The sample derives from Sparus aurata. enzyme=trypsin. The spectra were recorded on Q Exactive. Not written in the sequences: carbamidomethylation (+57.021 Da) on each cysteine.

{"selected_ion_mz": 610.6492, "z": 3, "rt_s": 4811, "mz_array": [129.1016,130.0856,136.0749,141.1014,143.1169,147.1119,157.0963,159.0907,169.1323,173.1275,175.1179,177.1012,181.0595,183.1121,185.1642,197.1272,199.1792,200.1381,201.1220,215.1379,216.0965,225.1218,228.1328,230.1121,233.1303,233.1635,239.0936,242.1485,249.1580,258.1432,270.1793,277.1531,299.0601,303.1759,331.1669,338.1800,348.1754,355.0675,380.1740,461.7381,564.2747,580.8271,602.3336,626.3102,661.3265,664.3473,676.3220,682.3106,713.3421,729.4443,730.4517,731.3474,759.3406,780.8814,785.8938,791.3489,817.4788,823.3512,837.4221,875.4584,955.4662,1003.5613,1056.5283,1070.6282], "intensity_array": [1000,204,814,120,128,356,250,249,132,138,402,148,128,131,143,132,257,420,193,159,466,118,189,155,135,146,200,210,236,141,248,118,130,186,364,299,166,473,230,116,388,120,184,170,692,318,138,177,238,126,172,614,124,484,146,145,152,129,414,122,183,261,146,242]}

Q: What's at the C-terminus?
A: R, that is, arginine.

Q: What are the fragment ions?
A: 175.12 y1 +R; 338.18 y2 +Y; 564.27 y4 +PE; 661.33 y5 +P; 331.17 y5^2+; 875.46 y7 +TL; 731.35 y12^2+; 780.88 y13^2+ +V; 837.42 y14^2+ +L; 157.10 b2 +GV; 270.18 b3 +L; 1056.53 b10; 129.10 a2; 197.13 TL-H2O internal; 215.14 TL internal; 136.07 immonium Y

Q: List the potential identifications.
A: {"GVLVGEREDTLPPEYR": 0.99}

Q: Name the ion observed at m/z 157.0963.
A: The ion b2 accounts for m/z 157.0963: the first 2 residues (GV), charge 1+.

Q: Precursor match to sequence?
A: The theoretical value, m/z 610.6513, yields a relative error of -3.4 ppm.